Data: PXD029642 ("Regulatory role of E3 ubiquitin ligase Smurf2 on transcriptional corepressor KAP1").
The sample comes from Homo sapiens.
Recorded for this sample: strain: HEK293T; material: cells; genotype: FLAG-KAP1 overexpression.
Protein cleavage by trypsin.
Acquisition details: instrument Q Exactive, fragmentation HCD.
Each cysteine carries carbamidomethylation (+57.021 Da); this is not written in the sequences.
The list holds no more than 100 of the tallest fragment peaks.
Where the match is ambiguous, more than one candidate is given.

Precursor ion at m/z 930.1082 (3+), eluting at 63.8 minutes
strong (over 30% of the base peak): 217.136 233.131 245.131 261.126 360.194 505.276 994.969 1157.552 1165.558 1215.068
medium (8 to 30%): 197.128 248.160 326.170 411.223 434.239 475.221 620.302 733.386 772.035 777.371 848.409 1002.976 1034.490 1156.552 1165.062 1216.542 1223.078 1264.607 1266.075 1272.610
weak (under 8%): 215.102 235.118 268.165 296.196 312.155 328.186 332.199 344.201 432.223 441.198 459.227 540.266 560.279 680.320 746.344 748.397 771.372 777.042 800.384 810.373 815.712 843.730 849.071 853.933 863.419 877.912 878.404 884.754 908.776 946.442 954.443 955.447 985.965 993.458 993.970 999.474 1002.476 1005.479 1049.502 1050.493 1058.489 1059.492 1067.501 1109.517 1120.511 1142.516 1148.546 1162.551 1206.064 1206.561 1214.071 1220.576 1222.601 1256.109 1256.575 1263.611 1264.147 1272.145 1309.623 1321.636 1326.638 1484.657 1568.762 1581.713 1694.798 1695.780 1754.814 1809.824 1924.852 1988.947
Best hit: M[Oxidation]IVDPVEPHGEMKFQWDLN[Deamidated]AWTK [confident, 99%]
Modifications: oxidation on M1 and deamidation on N19 | Molecular formula: C127H186N30O37S2 | Intensity explained: 63% | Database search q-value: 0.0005 | Organism: Homo sapiens | Observed mass: 2787.303 Da
Annotated peaks: 233.13 [a2]; 1157.55 [y19(2+)]; 261.13 [b2]; 360.19 [b3]; 994.97 [y16(2+)]; 505.28 [y4]; 1215.07 [y20(2+)]; 1264.61 [y21(2+)]; 475.22 [b4]; 733.39 [y6]; 620.30 [y5]; 1034.49 [b9]; 248.16 [y2]; 434.24 [y3]; 326.17 [int(PVE)]; 197.13 [b2-64]; 411.22 [b4-64]; 848.41 [y7]; 1309.62 [y10]; 1206.56 [y20-17(2+)]; 296.20 [b3-64]; 908.78 [precursor-64(3+)]; 1050.49 [y17-18(2+)]; 441.20 [int(DPVE)]; 1059.49 [y17(2+)]; 1148.55 [y19-18(2+)]; 800.38 [b7]; 312.16 [int(VDP)]; 985.97 [y16-18(2+)]; 332.20 [a3]; 1754.81 [b15]; 1988.95 [y16]; 810.37 [y20(3+)]; 946.44 [y15(2+)]; 1162.55 [y9]; 1206.06 [y20-18(2+)]; 235.12 [int(PH)]; 680.32 [int(PHGEMK)]; 328.19 [int(IVD)]; 877.91 [b15(2+)]; 560.28 [int(PVEPH)]; 215.10 [int(VD)]; 1220.58 [b11]; 1568.76 [y12]; 1142.52 [b19(2+)]